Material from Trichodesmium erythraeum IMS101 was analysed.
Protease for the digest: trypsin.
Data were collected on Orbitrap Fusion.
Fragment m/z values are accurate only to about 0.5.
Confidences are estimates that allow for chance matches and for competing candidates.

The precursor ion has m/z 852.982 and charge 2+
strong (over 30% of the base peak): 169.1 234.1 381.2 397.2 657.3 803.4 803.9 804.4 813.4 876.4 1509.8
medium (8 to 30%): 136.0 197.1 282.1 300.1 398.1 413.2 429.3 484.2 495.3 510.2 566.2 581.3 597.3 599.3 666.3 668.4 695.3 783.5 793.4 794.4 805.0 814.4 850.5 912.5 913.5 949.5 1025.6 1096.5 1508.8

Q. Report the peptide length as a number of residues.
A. 16 amino acid residues.

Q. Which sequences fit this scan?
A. VPPSDLALVGVYLFSK
Conf.: 0.99

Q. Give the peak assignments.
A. 136.0 -> Y immonium, 169.1 -> a2, 197.1 -> b2, 234.1 -> y2, 381.2 -> y3 or b4, 581.3 -> a6, 657.3 -> y5, 793.4 -> b8, 803.9 -> y15^2+, 813.4 -> y7, 814.4 -> y7 isotope, 912.5 -> y8, 949.5 -> b10, 1025.6 -> y9, 1096.5 -> y10, 1508.8 -> y14

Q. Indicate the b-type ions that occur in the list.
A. b2, b8 and b10.